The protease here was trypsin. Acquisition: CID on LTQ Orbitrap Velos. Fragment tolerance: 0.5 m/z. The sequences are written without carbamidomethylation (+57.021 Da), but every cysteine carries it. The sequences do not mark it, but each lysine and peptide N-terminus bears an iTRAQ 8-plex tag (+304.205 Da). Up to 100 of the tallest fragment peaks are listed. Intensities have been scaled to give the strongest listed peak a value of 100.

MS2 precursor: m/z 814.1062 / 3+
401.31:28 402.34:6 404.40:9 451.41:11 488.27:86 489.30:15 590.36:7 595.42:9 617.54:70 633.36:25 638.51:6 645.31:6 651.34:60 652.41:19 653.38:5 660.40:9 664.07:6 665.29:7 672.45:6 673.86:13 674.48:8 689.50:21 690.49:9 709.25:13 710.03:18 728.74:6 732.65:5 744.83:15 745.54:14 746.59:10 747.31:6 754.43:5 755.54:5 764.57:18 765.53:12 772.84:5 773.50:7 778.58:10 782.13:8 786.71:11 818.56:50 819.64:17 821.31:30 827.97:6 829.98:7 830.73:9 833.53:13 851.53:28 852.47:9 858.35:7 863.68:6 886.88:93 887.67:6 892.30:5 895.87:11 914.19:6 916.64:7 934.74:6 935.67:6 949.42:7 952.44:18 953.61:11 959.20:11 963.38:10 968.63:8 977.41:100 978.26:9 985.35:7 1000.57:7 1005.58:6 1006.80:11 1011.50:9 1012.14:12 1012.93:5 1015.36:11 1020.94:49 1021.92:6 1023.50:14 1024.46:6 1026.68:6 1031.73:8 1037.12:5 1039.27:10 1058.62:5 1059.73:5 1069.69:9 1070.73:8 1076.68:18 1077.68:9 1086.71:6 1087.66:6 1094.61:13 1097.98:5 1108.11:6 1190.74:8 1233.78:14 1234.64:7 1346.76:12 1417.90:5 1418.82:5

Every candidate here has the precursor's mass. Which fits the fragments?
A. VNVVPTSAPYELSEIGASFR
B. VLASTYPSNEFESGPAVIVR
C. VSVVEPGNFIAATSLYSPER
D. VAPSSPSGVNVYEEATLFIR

C. Per candidate, the matched b and y ions number 4 for A, 1 for B, 16 for C and 7 for D.

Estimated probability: 0.99
Matched peaks: 401.31 y3 | 488.27 y4 | 651.34 y5 | 764.57 y6 | 851.53 y7 | 952.44 y8 | 1023.50 y9 | 1094.61 y10 | 404.40 b1 | 590.36 b3 | 689.50 b4 | 818.56 b5 | 1086.71 b8 | 1233.78 b9 | 617.54 b9(2+) | 1346.76 b10 | 673.86 b10(2+) | 1417.90 b11 | 744.83 b12(2+) | 895.87 b15(2+) | 977.41 b16(2+) | 1020.94 b17(2+) | 633.36 y5-H2O | 1005.58 y9-H2O | 595.42 y11-H2O(2+) | 786.71 b13-H2O(2+) | 829.98 b14-H2O(2+) | 886.88 b15-H2O(2+) | 1058.62 a8 | 402.34 y3 iso1 | 489.30 y4 iso1 | 652.41 y5 iso1 | 690.49 b4 iso1 | 819.64 b5 iso1 | 852.47 y7 iso1 | 953.61 y8 iso1 | 1024.46 y9 iso1 | 1234.64 b9 iso1 | 1418.82 b11 iso1